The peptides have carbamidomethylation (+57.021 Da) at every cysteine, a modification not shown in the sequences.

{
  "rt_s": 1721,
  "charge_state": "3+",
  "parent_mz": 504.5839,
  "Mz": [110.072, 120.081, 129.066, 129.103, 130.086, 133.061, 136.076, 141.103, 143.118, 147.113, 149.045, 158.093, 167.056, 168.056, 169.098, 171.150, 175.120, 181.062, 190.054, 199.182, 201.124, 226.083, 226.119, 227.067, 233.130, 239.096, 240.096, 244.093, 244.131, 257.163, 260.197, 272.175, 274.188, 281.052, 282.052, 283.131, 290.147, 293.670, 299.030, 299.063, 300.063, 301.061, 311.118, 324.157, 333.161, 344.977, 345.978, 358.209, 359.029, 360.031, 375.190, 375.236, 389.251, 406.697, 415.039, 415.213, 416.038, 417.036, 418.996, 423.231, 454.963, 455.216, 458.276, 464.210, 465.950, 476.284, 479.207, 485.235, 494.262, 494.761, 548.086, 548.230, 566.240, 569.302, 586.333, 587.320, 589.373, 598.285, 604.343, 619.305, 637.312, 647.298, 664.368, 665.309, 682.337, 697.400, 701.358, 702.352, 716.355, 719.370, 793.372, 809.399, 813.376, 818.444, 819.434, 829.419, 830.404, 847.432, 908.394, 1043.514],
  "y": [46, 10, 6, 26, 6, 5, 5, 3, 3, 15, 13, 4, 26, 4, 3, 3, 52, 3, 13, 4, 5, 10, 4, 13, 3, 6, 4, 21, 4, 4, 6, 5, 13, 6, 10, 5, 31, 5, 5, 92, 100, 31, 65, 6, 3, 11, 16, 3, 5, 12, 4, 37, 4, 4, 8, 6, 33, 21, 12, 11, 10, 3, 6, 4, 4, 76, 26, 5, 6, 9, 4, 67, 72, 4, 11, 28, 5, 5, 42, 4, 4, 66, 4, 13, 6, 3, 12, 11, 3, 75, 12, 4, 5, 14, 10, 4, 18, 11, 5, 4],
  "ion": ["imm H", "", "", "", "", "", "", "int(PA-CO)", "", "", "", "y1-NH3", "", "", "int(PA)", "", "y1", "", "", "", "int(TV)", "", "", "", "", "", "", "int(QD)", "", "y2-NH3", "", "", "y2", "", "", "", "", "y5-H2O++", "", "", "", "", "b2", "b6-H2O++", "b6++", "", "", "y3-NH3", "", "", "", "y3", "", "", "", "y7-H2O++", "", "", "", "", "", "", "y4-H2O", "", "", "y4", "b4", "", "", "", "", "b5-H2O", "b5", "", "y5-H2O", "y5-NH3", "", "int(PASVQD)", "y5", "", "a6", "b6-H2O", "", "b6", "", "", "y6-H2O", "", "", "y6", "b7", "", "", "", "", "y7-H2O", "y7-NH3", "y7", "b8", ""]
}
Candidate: (+42.01)-MHPASVQDQTTVR
Estimated probability: 99%
PTMs: acetylation on the N-terminus; Source protein: RalBP1-associated Eps domain-containing protein 1 (REPS1, Q96D71); Location: 245-257; Organism: Homo sapiens

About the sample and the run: The analysed material came from Homo sapiens. Which fragmentation method? HCD.